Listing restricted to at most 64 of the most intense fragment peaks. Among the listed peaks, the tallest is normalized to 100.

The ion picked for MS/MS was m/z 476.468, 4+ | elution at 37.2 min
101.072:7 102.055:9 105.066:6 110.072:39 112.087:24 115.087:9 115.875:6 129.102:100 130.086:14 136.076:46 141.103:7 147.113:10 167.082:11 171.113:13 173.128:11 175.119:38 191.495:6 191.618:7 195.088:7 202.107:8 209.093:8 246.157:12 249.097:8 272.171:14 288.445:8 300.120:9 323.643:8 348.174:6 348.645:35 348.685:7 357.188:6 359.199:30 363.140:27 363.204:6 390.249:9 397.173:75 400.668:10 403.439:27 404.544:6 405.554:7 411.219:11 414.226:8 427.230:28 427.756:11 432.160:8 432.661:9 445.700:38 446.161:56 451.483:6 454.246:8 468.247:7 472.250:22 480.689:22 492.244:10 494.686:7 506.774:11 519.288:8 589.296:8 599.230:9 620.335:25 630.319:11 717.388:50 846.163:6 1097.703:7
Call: KHS(+79.97)PS(+79.97)PPPPTPTESRK 0.99
Chemical formula: C76H125N23O30P2
Explained intensity: 51%
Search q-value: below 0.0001
Protein match: SWI/SNF complex subunit SMARCC1 (SMARCC1, Q92922)
Location: 326-341
Protein's organism: Homo sapiens
Interpreted peaks: y1-18 (129.102), b7-98^2 (397.173), b7^2 (446.161), y6 (717.388), Imm-H (110.072), b8-98^2 (445.700), b6-98^2 (348.645), y6^2 (359.199), y5 (620.335), Imm-R-17 (112.087), y1-17 (130.086), y9^2 (506.774), y1 (147.113), b5-98 (599.230), b5-98^2 (300.120), y3 (390.249), Imm-E (102.055), y4 (519.288), b8^2 (494.686)

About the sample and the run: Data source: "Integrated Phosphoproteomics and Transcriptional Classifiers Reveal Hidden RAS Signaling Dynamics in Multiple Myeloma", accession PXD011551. Organism: Homo sapiens. The sample: health: multiple myeloma; strain: MM.1S; extract: phosphopeptide enrichment (Fe3+-IMAC). Proteins were proteolysed with trypsin. Acquisition details: instrument Q Exactive Plus, fragmentation HCD.